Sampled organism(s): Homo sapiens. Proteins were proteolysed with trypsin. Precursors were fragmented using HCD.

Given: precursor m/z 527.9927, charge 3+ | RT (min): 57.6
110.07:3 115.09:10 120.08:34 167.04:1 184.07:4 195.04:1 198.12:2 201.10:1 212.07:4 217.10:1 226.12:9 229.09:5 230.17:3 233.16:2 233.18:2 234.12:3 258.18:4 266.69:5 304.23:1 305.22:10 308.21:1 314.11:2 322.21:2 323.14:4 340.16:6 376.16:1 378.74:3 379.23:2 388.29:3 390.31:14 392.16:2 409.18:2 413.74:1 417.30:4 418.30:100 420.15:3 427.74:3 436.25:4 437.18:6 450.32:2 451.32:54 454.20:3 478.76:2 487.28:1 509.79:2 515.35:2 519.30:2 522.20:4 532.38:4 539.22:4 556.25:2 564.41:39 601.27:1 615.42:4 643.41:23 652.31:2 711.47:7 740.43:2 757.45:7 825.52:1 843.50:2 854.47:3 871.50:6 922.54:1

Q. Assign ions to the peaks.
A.
418.30: b1
451.32: y1
564.41: y2
120.08: F immonium
643.41: b3
390.31: a1
305.22: whole tag
226.12: int(PQ)
711.47: y3
757.45: b4
340.16: int(PQN)
871.50: b5
229.09: int(NN)
615.42: a3
854.47: b5-17
454.20: int(PQNN)
515.35: b2
198.12: int(PQ-28)
740.43: b4-17
843.50: a5
201.10: int(NN-28)
825.52: y4
601.27: int(PQNNF)
376.16: int(NNF)
922.54: y5-17

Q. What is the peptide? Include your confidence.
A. [TMTpro]-LPQNNFLK[TMTpro]
Certainty: 0.99
Other candidates: none close

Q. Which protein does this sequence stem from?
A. Fanconi anemia group F protein (FANCF, Q9NPI8), residues 196 to 203.

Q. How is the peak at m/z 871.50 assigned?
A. For m/z 871.50, the assignment is b5: the first 5 residues (LPQNN), charge 1+.

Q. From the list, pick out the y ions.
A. y1, y2, y3 and y4.

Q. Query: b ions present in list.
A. b1, b2, b3, b4 and b5.